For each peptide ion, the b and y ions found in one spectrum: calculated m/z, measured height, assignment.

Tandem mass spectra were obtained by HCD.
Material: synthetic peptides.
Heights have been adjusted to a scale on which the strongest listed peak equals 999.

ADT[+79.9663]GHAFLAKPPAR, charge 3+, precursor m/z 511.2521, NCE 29
175.1190 [60] (y1)
187.0713 [130] (b2)
220.6344 [340] (y4^2)
284.6819 [40] (y5^2)
343.2088 [130] (y3)
440.2616 [999] (y4)
450.2767 [30] (y8^2)
485.7953 [50] (y9^2)
554.3247 [70] (y10^2)
562.1657 [40] (b5)
568.3566 [90] (y5)
582.8354 [100] (y11^2)
633.2028 [30] (b6)
639.3937 [120] (y6)
679.3187 [20] (b13^2)
752.4777 [30] (y7)
780.2712 [70] (b7)
893.3553 [70] (b8)
899.5461 [30] (y8)
964.3924 [80] (b9)
970.5833 [20] (y9)

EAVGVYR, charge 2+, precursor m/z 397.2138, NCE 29
175.1190 [100] (y1)
201.0870 [90] (b2)
297.1739 [10] (y5^2)
338.1823 [240] (y2)
437.2507 [100] (y3)
494.2722 [999] (y4)
593.3406 [270] (y5)
664.3777 [40] (y6)

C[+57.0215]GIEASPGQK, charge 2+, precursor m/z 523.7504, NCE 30
147.1128 [90] (y1)
218.0594 [749] (b2)
275.1714 [40] (y2)
331.1435 [579] (b3)
332.1928 [40] (y3)
415.2243 [60] (y8^2)
429.2456 [579] (y4)
460.1860 [100] (b4)
516.2776 [300] (y5)
531.2231 [30] (b5)
587.3148 [470] (y6)
618.2552 [20] (b6)
716.3574 [999] (y7)
829.4414 [280] (y8)
886.4629 [210] (y9)
900.3880 [10] (b9)

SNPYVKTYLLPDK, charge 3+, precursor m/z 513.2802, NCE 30
147.1128 [200] (y1)
180.0999 [20] (y3^2)
202.0822 [500] (b2)
262.1397 [80] (y2)
359.1925 [919] (y3)
472.2766 [250] (y4)
489.2870 [100] (y8^2)
538.8212 [90] (y9^2)
585.3607 [130] (y5)
620.3528 [210] (y10^2)
668.8792 [999] (y11^2)
748.4240 [100] (y6)
849.4716 [210] (y7)
977.5666 [180] (y8)
1076.6350 [140] (y9)
1239.6984 [40] (y10)

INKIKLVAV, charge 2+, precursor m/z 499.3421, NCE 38
118.0863 [699] (y1)
189.1234 [999] (y2)
228.1343 [330] (b2)
288.1918 [60] (y3)
299.2078 [30] (b5^2)
356.2292 [509] (b3)
385.7786 [70] (y7^2)
442.8000 [90] (y8^2)
469.3133 [400] (b4)
529.3708 [340] (y5)
597.4083 [250] (b5)
642.4549 [260] (y6)
710.4923 [170] (b6)
770.5499 [220] (y7)
809.5607 [120] (b7)
880.5978 [40] (b8)
884.5928 [130] (y8)

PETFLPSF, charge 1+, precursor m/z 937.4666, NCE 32
227.1026 [609] (b2)
253.1183 [120] (y2)
328.1503 [999] (b3)
350.1711 [639] (y3)
463.2551 [180] (y4)
475.2187 [879] (b4)
588.3028 [340] (b5)

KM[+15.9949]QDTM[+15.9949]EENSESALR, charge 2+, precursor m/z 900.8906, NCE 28
175.1190 [500] (y1)
276.1376 [749] (b2)
446.2722 [749] (y4)
519.2231 [999] (b4)
662.3468 [250] (y6)
763.3254 [500] (y13^2)
776.3897 [749] (y7)
905.4323 [749] (y8)
1034.4749 [749] (y9)
1181.5103 [250] (y10)
1282.5580 [749] (y11)
1397.5850 [250] (y12)

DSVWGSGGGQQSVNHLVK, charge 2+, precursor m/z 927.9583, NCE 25
147.1128 [30] (y1)
246.1812 [30] (y2)
302.1347 [140] (b3)
359.2653 [90] (y3)
488.2140 [140] (b4)
496.3242 [40] (y4)
545.2354 [50] (b5)
610.3671 [100] (y5)
655.8442 [50] (y13^2)
684.3549 [280] (y14^2)
777.3946 [999] (y15^2)
796.4676 [120] (y7)
826.9288 [190] (y16^2)
854.9055 [40] (b17^2)
870.4448 [330] (y17^2)
924.5261 [60] (y8)
1109.6062 [50] (y10)
1166.6277 [160] (y11)
1223.6492 [240] (y12)
1310.6812 [120] (y13)
1367.7026 [430] (y14)
1553.7819 [90] (y15)

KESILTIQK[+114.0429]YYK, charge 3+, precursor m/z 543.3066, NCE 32
147.1128 [320] (y1)
258.1448 [180] (b2)
286.1761 [20] (b5^2)
310.1761 [380] (y2)
336.7000 [70] (b6^2)
345.1768 [50] (b3)
358.1923 [20] (y4^2)
422.2216 [60] (y5^2)
458.2609 [559] (b4)
473.2395 [490] (y3)
478.7636 [80] (y6^2)
529.2875 [20] (y7^2)
571.3450 [549] (b5)
585.8295 [10] (y8^2)
672.3926 [869] (b6)
715.3774 [839] (y4)
750.4089 [30] (y11^2)
785.4767 [180] (b7)
843.4359 [999] (y5)
913.5353 [60] (b8)
956.5200 [310] (y6)
1057.5676 [190] (y7)
1170.6517 [30] (y8)

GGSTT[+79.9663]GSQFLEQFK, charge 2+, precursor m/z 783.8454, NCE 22
147.1128 [360] (y1)
294.1812 [549] (y2)
303.1299 [120] (b4)
422.2398 [649] (y3)
551.2824 [999] (y4)
628.1974 [90] (b7)
664.3665 [659] (y5)
683.3079 [260] (y11^2)
726.8240 [480] (y12^2)
811.4349 [769] (y6)
903.3244 [180] (b9)
939.4935 [669] (y7)
1016.4084 [300] (b10)
1026.5255 [400] (y8)
1083.5470 [849] (y9)
1145.4510 [270] (b11)
1264.5609 [250] (y10)
1273.5096 [180] (b12)
1420.5780 [110] (b13)

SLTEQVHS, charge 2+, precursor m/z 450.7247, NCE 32
201.1234 [579] (b2)
243.1088 [999] (y2)
342.1772 [290] (y3)
398.2034 [100] (b7^2)
470.2358 [240] (y4)
599.2784 [270] (y5)
700.3260 [999] (y6)

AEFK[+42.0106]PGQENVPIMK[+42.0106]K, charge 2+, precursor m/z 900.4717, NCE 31
147.1128 [40] (y1)
201.0870 [190] (b2)
317.2183 [190] (y2)
348.1554 [110] (b3)
448.2588 [190] (y3)
518.2609 [80] (b4)
561.3429 [30] (y4)
641.8448 [250] (y11^2)
658.3956 [999] (y5)
726.8976 [60] (y12^2)
757.4641 [70] (y6)
800.3937 [20] (b7)
871.5070 [80] (y7)
1000.5496 [80] (y8)
1128.6082 [30] (y9)
1142.5476 [20] (b10)
1185.6296 [90] (y10)
1282.6824 [859] (y11)
1452.7880 [20] (y12)

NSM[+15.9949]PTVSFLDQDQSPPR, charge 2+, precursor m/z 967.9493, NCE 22
202.0822 [48] (b2)
272.1717 [48] (y2)
349.1176 [999] (b3)
369.2245 [761] (y3)
456.2565 [190] (y4)
547.2181 [95] (b5)
584.3151 [95] (y5)
646.2865 [380] (b6)
699.3420 [143] (y6)
733.3185 [95] (b7)
793.8941 [809] (y14^2)
827.4006 [190] (y7)
867.4118 [523] (y15^2)
880.3869 [48] (b8)
910.9278 [143] (y16^2)
942.4276 [428] (y8)
993.4710 [95] (b9)
1055.5116 [285] (y9)
1108.4979 [48] (b10)
1202.5801 [285] (y10)
1289.6121 [999] (y11)
1388.6804 [143] (y12)
1479.6421 [48] (b13)
1566.6741 [143] (b14)
1586.7809 [951] (y14)